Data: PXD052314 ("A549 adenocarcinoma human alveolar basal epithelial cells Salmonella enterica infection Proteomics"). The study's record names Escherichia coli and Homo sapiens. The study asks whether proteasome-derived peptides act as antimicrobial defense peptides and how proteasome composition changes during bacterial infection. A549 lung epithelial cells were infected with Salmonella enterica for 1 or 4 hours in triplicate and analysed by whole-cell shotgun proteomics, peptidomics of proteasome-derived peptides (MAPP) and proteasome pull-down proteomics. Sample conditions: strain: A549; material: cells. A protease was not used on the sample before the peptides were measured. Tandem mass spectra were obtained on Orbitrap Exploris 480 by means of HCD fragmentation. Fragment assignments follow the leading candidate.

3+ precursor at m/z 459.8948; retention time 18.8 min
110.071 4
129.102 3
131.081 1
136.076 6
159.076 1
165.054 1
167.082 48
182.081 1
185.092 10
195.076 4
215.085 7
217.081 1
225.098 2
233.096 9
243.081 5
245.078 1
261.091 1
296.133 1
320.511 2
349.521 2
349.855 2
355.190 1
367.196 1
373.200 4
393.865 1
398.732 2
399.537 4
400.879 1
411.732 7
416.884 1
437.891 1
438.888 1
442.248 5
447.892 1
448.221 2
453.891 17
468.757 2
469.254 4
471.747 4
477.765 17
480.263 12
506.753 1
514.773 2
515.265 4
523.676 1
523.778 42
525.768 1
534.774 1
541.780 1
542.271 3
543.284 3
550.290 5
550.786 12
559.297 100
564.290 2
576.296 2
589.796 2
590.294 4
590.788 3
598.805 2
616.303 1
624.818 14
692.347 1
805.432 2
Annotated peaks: 110.071 -> H immonium, 131.081 -> internal AS-CO, 136.076 -> Y immonium, 159.076 -> internal AS, 182.081 -> y1+, 225.098 -> internal SH, 233.096 -> a2+, 243.081 -> b2-H2O+, 261.091 -> b2+, 296.133 -> internal ASH, 349.521 -> y8+++, 349.855 -> y8+++ isotope, 355.190 -> y5++, 373.200 -> y9+++, 411.732 -> y6++, 416.884 -> y10+++, 453.891 -> parent-H2O+++, 471.747 -> y7-NH3++, 480.263 -> y7++, 514.773 -> y8-H2O++, 515.265 -> y8-NH3++, 523.778 -> y8++, 525.768 -> b9-H2O++, 534.774 -> b9++, 550.290 -> y9-H2O++, 550.786 -> y9-NH3++, 559.297 -> y9++, 589.796 -> b10-H2O++, 590.294 -> b10-NH3++, 598.805 -> b10++, 616.303 -> y10-NH3++, 624.818 -> y10++, 692.347 -> y5-NH3+, 805.432 -> y6-NH3+
Interpretation: EMASHLRRSQY
Estimated probability: 0.99
Chemical formula: C57H92N20O18S | Matched intensity: 67% | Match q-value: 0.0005 | Source protein: Profilin-1 (PFN1, P07737) | Location: 130-140 | Precursor neutral mass: 1376.663 Da | Residues the ladder does not order: R7-S9